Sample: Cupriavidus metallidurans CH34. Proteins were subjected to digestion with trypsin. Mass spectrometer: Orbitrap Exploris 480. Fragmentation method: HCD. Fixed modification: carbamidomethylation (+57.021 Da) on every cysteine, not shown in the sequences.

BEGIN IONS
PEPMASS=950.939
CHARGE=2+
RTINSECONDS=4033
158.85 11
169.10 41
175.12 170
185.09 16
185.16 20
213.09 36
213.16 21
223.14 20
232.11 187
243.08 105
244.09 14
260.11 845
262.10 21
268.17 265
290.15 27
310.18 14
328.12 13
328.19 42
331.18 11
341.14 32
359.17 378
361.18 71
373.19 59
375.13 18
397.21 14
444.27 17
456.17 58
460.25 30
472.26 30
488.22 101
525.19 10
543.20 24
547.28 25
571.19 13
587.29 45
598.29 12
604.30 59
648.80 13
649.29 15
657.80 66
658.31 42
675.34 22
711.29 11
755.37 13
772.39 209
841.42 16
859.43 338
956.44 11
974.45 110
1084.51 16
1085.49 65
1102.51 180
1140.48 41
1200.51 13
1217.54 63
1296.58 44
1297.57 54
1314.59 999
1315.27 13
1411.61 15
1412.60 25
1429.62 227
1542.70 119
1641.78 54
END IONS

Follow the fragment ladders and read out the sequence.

For the precursor at m/z 950.939 in charge state 2+, the neutral mass is 1899.863 Da.

y series from the C-terminal end, starting value H2O + H+ (19.018):
y1 175.12: +156.10 = R
y2 290.15: +115.03 = D
y3 361.18: +71.03 = A
y4 460.25: +99.07 = V
y5 547.28: +87.03 = S
y6 604.30: +57.02 = G
y7 675.34: +71.04 = A
y8 772.39: +97.05 = P
y9 859.43: +87.04 = S
y10 974.45: +115.02 = D
y11 1102.51: +128.06 = Q
y12 1217.54: +115.03 = D
y13 1314.59: +97.05 = P
y14 1429.62: +115.03 = D
y15 1542.70: +113.08 = L/I
y16 1641.78: +99.08 = V
Delta (MH+ - last y): 259.09 = a mass that would fit C(+57.02) + V, or M + Q

Here is the b series, read from the N-terminus and starting from a proton (1.007):
b2 260.11: +259.10 = a mass that would fit C(+57.02) + V, or M + Q
b3 359.17: +99.06 = V
b4 472.26: +113.09 = L/I
b5 587.29: +115.03 = D
b ion 1297.57: +710.28 = an unresolved gap

Together the steps give [gap 259.10]VLDPDQDSPAGSVADR, with each open stretch written as its mass. Leu and Ile weigh the same, so both are written L.

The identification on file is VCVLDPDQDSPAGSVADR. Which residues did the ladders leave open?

The gap of 259.10 is VC(+57.02), calculated 259.099.
Calculated mass 1899.863 Da; observed 1899.863 Da.

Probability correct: 0.99
Peaks accounted for:
- 1314.59: y13
- 260.11: b2
- 359.17: b3
- 859.43: y9
- 1429.62: y14
- 772.39: y8
- 232.11: a2
- 1102.51: y11
- 175.12: y1
- 1542.70: y15
- 974.45: y10
- 488.22: internal CVLD
- 361.18: y3
- 657.80: y13++
- 1085.49: y11-NH3
- 1217.54: y12
- 373.19: internal CVL
- 604.30: y6
- 456.17: internal DPDQ
- 1297.57: b12
- 1641.78: y16
- 587.29: b5
- 1296.58: y13-H2O
- 328.19: internal VLD
- 658.31: y7-NH3
- 169.10: internal PA
- 213.09: internal DP
- 341.14: internal PDQ
- 472.26: b4
- 460.25: y4
- 290.15: y2
- 1412.60: y14-NH3
- 547.28: y5
- 675.34: y7
- 213.16: internal VL
- 185.16: internal VL-CO
- 444.27: a4
- 185.09: internal SP
- 841.42: y9-H2O
- 1084.51: y11-H2O
- 649.29: y13-NH3++
- 1411.61: y14-H2O
- 755.37: y8-NH3
- 1200.51: y12-NH3
- 328.12: internal DPD
- 648.80: y13-H2O++
- 331.18: a3
- 956.44: y10-H2O